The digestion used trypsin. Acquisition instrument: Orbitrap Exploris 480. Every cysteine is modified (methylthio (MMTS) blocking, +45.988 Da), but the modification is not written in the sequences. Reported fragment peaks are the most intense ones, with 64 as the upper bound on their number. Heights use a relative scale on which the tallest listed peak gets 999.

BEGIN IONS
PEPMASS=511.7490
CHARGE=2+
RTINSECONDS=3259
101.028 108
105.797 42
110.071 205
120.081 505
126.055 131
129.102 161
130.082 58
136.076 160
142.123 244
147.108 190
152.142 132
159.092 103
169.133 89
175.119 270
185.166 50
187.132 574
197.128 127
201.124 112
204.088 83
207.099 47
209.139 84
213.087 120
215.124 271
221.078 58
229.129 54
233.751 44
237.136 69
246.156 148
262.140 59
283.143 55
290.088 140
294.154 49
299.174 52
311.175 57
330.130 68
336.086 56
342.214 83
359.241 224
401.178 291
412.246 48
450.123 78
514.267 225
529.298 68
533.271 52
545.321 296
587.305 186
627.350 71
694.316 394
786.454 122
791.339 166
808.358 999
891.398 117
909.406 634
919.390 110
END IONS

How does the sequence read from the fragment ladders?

The neutral mass calculated from the precursor m/z 511.7490 and charge 2+ is 1021.483 Da.

We read the y series from the C-terminus, starting from water plus a proton (19.018):
y1 175.119: +156.101 = R
y2 246.156: +71.037 = A
y3 359.241: +113.085 = L/I
y4 545.321: +186.080 = W
y5 694.316: +148.995 = C(+45.99)
y6 808.358: +114.042 = N
y7 909.406: +101.048 = T
Remaining mass between the last y ion and MH+: 113.08 = L/I

Record: peptide LTNCWLAR, matched; mass 1021.484 Da, calculated. The masses do not tell L from I, so that choice is not read from the ladders.

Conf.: high
What each peak is:
  159.092 imm W
  175.119 y1+
  197.128 b2-H2O+
  229.129 y2-NH3+
  246.156 y2+
  311.175 b3-H2O+
  336.086 internal CW
  342.214 y3-NH3+
  359.241 y3+
  450.123 internal NCW
  545.321 y4+
  694.316 y5+
  791.339 y6-NH3+
  808.358 y6+
  891.398 y7-H2O+
  909.406 y7+